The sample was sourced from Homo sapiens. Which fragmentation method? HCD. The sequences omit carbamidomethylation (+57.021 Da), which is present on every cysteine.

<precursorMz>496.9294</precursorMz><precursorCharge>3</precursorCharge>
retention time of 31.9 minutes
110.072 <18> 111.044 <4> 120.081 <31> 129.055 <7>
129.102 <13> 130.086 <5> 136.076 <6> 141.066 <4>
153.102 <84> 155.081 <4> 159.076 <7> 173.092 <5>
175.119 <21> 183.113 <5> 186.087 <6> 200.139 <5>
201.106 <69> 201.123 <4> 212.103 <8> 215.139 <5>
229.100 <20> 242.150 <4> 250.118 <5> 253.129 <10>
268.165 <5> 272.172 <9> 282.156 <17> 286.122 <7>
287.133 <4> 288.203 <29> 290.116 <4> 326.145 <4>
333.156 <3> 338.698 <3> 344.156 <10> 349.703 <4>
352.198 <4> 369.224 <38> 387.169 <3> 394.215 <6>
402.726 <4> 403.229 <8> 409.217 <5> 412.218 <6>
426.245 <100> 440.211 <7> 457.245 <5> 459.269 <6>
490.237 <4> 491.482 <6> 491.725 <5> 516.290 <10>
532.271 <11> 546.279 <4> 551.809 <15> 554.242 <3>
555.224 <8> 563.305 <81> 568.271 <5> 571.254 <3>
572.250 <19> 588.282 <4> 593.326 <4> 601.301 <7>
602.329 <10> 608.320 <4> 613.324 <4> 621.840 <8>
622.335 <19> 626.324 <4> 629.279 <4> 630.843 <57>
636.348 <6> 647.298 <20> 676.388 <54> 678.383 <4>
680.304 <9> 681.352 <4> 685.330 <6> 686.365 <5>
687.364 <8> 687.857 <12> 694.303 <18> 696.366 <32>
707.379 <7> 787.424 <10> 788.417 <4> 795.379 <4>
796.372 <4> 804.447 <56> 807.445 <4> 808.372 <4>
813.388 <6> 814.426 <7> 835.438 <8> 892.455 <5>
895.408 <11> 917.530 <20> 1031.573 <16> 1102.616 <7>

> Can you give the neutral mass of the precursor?
Multiplying (m/z − 1.00728) by 3 gives a neutral mass of 1487.766 Da.

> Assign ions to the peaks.
175.119 y1, 272.172 y2, 369.224 y3, 426.245 y4, 563.305 y5, 282.156 y5^2, 676.388 y6, 338.698 y6^2, 804.447 y7, 402.726 y7^2, 917.530 y8, 459.269 y8^2, 1031.573 y9, 516.290 y9^2, 1102.616 y10, 551.809 y10^2, 602.329 y11^2, 630.843 y12^2, 696.366 y13^2, 229.100 b2, 286.122 b3, 387.169 b4, 572.250 b6, 685.330 b7, 813.388 b8, 532.271 b10^2, 352.198 y3-NH3, 409.217 y4-NH3, 546.279 y5-NH3, 787.424 y7-NH3, 394.215 y7-NH3^2, 593.326 y11-H2O^2, 621.840 y12-H2O^2, 622.335 y12-NH3^2, 687.364 y13-H2O^2, 687.857 y13-NH3^2, 554.242 b6-H2O, 555.224 b6-NH3, 795.379 b8-H2O, 796.372 b8-NH3, 201.106 a2, 141.066 GT-H2O internal, 155.081 GP internal, 159.076 GT internal, 173.092 TA internal, 186.087 AN internal, 242.150 IQ internal, 287.133 TAN internal, 290.116 MGT internal, 344.156 GTAN internal, 110.072 imm H

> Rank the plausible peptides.
PMGTANIQLHGPPR
Estimated confidence: confident, 99%
Runners-up: nothing close

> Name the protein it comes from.
Basigin (BSG, P35613), residues 209 to 222.

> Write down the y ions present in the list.
y1, y2, y3, y4, y5, y6, y7, y8, y9, y10, y11, y12 and y13.

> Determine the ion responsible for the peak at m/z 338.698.
What appears at m/z 338.698 is y6^2, namely the last 6 residues (LHGPPR), charge 2+.